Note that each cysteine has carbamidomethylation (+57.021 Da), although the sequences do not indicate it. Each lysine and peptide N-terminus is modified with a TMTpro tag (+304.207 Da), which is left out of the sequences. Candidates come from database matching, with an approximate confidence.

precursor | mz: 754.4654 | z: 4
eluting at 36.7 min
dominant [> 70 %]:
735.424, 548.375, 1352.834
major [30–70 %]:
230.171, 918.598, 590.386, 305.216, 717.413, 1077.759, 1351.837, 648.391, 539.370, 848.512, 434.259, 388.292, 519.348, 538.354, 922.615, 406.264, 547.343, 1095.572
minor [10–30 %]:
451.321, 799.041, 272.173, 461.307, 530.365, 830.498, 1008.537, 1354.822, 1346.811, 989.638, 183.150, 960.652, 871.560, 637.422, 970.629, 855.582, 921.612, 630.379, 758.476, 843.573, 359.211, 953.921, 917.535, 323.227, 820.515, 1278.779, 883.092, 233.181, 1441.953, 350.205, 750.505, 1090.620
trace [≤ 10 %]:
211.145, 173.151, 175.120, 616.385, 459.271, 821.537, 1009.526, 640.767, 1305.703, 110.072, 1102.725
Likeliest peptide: ELTSICSPIISKPKPK (probable)
Mass error: -1.0 ppm | Explained intensity: 48% | Species: Mus musculus | Measured neutral mass: 3013.832 Da | Order not shown by the fragments: P8-I9, S11-K12, P13-K14
Peak assignments: b4 = 735.424 | y2 = 548.375 | intact tag = 305.216 | b4-H2O = 717.413 | b3 = 648.391 | y4++ = 539.370 | b5 = 848.512 | b1 = 434.259 | a2 = 519.348 | a1 = 406.264 | b2 = 547.343 | b7 = 1095.572 | y1 = 451.321 | y6++ = 799.041 | y2-H2O = 530.365 | b5-H2O = 830.498 | b6 = 1008.537 | internal-PI-CO = 183.150 | y9++ = 960.652 | y7++ = 855.582 | b3-H2O = 630.379 | a5 = 820.515 | internal-PI = 211.145 | y9+++ = 640.767 | b9 = 1305.703
Probably mixed in: TIAPALVSK/2 at m/z 754.49, with y2 = 538.354 | b3 = 590.386 | y3 = 637.422 | y4 = 750.505 | b5 = 758.476 | b6 = 871.560 | y6 = 918.598 | b7 = 970.629 | y7 = 989.638 | y8 = 1102.725

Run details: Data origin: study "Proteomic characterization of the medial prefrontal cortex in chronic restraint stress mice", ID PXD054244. This sample is of Mus musculus origin. The sample: material: medial prefrontal cortex. Enzymatic digestion was performed using trypsin. Spectra were acquired on Orbitrap Fusion Lumos.